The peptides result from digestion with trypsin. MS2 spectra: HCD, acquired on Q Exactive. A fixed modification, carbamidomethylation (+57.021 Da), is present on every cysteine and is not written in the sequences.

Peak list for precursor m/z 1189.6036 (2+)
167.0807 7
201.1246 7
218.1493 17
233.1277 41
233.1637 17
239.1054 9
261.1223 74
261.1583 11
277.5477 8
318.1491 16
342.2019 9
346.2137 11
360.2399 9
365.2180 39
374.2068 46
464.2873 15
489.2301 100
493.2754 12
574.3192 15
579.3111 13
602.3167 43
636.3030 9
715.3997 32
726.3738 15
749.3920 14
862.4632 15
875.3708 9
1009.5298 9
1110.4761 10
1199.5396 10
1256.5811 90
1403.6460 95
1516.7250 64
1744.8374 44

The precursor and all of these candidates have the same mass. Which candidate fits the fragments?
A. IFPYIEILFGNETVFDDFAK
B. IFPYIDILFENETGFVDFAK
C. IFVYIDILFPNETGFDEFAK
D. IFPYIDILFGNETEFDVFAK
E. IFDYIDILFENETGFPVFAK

Option: D; peptide: IFPYIDILFGNETEFDVFAK. The number of matched b and y ions is 4 for A, 11 for B, 3 for C, 13 for D and 4 for E.

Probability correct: 0.99
Matched peaks: 201.1246 (y2-NH3), 218.1493 (y2), 233.1277 (internal PY-CO), 233.1637 (a2), 261.1223 (internal PY), 261.1583 (b2), 342.2019 (internal IDI), 365.2180 (y3), 374.2068 (internal PYI), 464.2873 (y4), 489.2301 (internal PYID), 579.3111 (y5), 602.3167 (internal PYIDI), 715.3997 (internal PYIDIL), 726.3738 (y6), 749.3920 (b6), 862.4632 (b7), 1199.5396 (y10), 1256.5811 (y11), 1403.6460 (y12), 1516.7250 (y13), 1744.8374 (y15)